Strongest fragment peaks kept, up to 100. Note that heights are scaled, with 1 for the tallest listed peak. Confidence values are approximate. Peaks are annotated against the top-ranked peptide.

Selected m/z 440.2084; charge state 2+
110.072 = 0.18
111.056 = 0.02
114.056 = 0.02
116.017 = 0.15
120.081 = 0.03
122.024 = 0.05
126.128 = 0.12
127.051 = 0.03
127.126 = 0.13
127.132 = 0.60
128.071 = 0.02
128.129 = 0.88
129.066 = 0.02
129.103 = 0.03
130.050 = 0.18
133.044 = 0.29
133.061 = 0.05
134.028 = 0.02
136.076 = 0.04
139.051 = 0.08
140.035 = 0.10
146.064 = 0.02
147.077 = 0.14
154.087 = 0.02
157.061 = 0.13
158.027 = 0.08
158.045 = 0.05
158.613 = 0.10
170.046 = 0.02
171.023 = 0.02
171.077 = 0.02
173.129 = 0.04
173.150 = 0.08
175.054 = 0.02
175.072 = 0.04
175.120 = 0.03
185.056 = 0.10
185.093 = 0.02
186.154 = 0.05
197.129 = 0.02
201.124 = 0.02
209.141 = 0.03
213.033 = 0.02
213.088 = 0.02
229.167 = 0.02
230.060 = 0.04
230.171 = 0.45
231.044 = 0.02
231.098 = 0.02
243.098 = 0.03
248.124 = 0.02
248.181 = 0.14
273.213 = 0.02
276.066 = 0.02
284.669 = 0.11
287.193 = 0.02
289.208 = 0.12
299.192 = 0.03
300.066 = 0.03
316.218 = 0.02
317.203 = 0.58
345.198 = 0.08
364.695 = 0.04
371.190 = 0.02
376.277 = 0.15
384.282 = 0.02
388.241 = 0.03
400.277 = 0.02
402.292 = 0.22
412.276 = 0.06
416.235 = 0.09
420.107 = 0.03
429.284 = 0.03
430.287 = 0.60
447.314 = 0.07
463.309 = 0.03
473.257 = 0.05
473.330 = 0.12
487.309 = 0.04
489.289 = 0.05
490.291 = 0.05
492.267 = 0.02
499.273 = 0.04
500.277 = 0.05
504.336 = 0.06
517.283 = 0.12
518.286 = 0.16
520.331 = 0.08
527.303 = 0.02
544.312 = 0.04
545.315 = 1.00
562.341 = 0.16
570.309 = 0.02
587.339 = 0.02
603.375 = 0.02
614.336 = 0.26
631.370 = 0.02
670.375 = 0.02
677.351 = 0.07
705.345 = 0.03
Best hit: not identified
Precursor neutral mass: 878.402 Da

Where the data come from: Source species: Mus musculus. Islet proteins digested, TMT labeled, sequential TiO2 enrichment of phosphopeptides and formerly sialylated N-linked glycopeptides; LC-MS/MS on Orbitrap Fusion Lumos and Q Exactive HF. Sample details: strain: C57BL/6J; material: pancreatic islets.